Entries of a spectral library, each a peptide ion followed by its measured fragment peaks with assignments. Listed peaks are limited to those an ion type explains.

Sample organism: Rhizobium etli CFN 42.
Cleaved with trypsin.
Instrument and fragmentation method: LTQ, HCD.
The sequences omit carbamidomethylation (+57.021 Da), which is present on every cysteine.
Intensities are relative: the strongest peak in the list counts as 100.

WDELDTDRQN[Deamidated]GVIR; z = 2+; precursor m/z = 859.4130
- (158.092, 3) <y1-NH3+>
- (159.092, 10) <Imm-W>
- (175.120, 38) <y1+>
- (215.140, 19) <EL-CO internal>
- (225.124, 4) <EL-H2O internal>
- (243.135, 13) <EL internal>
- (271.177, 8) <y2-NH3+>
- (288.204, 7) <y2+>
- (302.114, 7) <b2+>
- (400.194, 4) <DRQ internal>
- (422.245, 35) <y7++>
- (431.158, 8) <b3+>
- (444.294, 100) <y4+>
- (530.282, 51) <y9++>
- (559.321, 16) <y5+>
- (587.795, 3) <y10++>
- (644.338, 16) <y11++>
- (687.382, 7) <y6+>
- (699.854, 11) <y12-H2O++>
- (708.859, 66) <y12++>
- (757.860, 3) <y13-NH3++>
- (826.461, 4) <y7-NH3+>
- (843.481, 4) <y7+>
- (850.406, 16) <parent-H2O++>
- (850.904, 23) <parent-NH3++>
- (941.484, 8) <y8-NH3+>
- (1031.445, 6) <b8+>
- (1042.531, 6) <y9-NH3+>
- (1131.510, 5) <a9+>
- (1157.558, 10) <y10-NH3+>
- (1159.503, 7) <b9+>
- (1270.649, 5) <y11-NH3+>
- (1274.532, 77) <b10+>
- (1430.629, 6) <b12+>
- (1514.700, 4) <y13-NH3+>
- (1515.713, 10) <a13+>
- (1543.706, 10) <b13+>
P(correct): 0.99

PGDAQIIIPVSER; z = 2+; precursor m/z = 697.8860
- (155.082, 6) <b2+>
- (169.134, 3) <PV-CO internal>
- (175.119, 19) <y1+>
- (197.129, 3) <PV internal>
- (200.103, 5) <AQ internal>
- (270.109, 38) <b3+>
- (313.151, 9) <a4+>
- (313.187, 5) <AQI internal>
- (315.130, 3) <DAQ internal>
- (341.146, 27) <b4+>
- (391.194, 4) <y3+>
- (426.271, 2) <AQII internal>
- (428.215, 2) <DAQI internal>
- (441.210, 2) <a5+>
- (451.195, 4) <b5-H2O+>
- (452.178, 10) <b5-NH3+>
- (469.205, 42) <b5+>
- (554.294, 12) <a6+>
- (564.279, 3) <b6-H2O+>
- (565.263, 5) <b6-NH3+>
- (570.290, 6) <y5-NH3+>
- (582.290, 33) <b6+>
- (587.316, 73) <y5+>
- (667.381, 4) <a7+>
- (678.346, 3) <b7-NH3+>
- (688.884, 2) <parent-H2O++>
- (689.374, 3) <parent-NH3++>
- (695.374, 23) <b7+>
- (700.401, 47) <y6+>
- (780.464, 2) <a8+>
- (808.460, 11) <b8+>
- (813.485, 100) <y7+>
- (926.569, 63) <y8+>
- (1037.604, 5) <y9-NH3+>
- (1054.628, 33) <y9+>
- (1125.666, 12) <y10+>
- (1240.693, 8) <y11+>
- (1280.678, 2) <y12-NH3+>
- (1297.715, 12) <y12+>
P(correct): 0.99